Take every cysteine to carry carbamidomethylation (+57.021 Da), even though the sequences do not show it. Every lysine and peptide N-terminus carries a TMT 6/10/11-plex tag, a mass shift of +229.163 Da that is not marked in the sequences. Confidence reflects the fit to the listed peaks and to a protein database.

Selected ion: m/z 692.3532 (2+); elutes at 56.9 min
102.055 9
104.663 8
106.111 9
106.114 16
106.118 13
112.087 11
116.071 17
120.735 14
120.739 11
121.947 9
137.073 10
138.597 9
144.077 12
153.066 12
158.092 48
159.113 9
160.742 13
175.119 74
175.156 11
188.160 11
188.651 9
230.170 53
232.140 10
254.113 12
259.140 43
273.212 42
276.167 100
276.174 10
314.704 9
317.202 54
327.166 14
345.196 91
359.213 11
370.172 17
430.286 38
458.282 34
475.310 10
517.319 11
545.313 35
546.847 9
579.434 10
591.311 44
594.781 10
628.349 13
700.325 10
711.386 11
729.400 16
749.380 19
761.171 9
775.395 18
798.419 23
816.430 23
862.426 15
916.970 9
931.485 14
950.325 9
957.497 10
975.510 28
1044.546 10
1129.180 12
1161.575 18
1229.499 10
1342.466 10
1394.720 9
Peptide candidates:
#1 DISM(+15.99)TSVETR [99%]
Mods: oxidation on M4 | Elemental formula: C53[13C]4H99N14[15N]O22S | Theoretical neutral mass: 1382.6914 Da | Precursor error: +0.3 ppm | Matched intensity: 59% | Backbone bonds with an ion: 6 of 9 | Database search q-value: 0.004 | Protein match: Regulatory protein zeste (prod, Q7JNE1) | Organism: Drosophila melanogaster | Precursor neutral mass: 1382.692 Da
Explained peaks: imm(E) = 102.055; imm(R-17) = 112.087; y(1)-17 = 158.092; y(1) = 175.119; intact tag = 230.170; y(2)-17 = 259.140; y(2) = 276.167; a(1) = 317.202; b(1) = 345.196; a(2) = 430.286; b(2) = 458.282; a(3) = 517.319; b(3) = 545.313; y(5) = 591.311; b(4)-64 = 628.349; b(5)-64 = 729.400; y(7)-64 = 775.395; b(6)-64 = 816.430; b(6)-18 = 862.426; y(9)-64 = 975.510; b(8)-64 = 1044.546

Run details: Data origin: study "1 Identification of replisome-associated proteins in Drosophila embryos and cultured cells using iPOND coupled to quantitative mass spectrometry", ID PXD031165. The sample analysed here came from Drosophila melanogaster. The sample: material: whole embryos; time: 3-5 h after egg laying (post-MZT); extract: iPOND streptavidin pull-down of EdU-labelled nascent chromatin; multiplexed conditions: EdU pulse and thymidine chase replicates. The enzyme used for digestion was trypsin. The peptide ions were fragmented by HCD.